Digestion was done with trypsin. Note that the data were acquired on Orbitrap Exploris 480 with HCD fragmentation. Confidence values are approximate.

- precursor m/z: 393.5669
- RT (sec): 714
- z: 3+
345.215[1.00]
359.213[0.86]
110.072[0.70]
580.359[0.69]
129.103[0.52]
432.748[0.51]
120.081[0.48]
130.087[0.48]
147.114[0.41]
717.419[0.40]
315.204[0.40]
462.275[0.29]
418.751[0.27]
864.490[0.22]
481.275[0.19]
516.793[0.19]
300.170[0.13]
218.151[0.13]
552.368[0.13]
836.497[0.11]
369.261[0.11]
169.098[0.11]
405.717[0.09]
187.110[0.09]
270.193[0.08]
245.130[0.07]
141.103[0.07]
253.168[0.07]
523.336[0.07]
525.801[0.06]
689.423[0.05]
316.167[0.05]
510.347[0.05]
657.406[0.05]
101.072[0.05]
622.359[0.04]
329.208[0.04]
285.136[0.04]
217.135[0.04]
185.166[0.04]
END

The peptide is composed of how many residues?
11 residues in total.

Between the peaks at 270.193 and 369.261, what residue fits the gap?
Delta = 99.068; match: valine (V) (residue mass 99.068).

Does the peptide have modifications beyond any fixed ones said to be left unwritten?
No reportable modification.

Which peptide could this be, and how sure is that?
1. IRVPGGHFPAK [99%]

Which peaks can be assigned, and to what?
147.11 -> y1 +K; 218.15 -> y2 +A; 315.20 -> y3 +P; 462.28 -> y4 +F; 300.17 -> y5(2+) +H; 405.72 -> y8(2+) +PGG; 270.19 -> b2 +IR; 369.26 -> b3 +V; 523.34 -> b5 +PG; 580.36 -> b6 +G; 717.42 -> b7 +H; 359.21 -> b7(2+); 864.49 -> b8 +F; 432.75 -> b8(2+); 481.28 -> b9(2+) +P; 516.79 -> b10(2+) +A; 129.10 -> y1-H2O; 130.09 -> y1-NH3; 253.17 -> b2-NH3; 552.37 -> a6; 689.42 -> a7; 836.50 -> a8; 141.10 -> internal-PA-CO; 169.10 -> internal-PA; 217.14 -> internal-FP-CO; 245.13 -> internal-FP; 285.14 -> internal-HF; 316.17 -> internal-FPA; 110.07 -> imm. H; 120.08 -> imm. F

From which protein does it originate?
Sulfite reductase (NADPH) (DEACI_4027, A0A8S0WRB9), residues 26 to 36.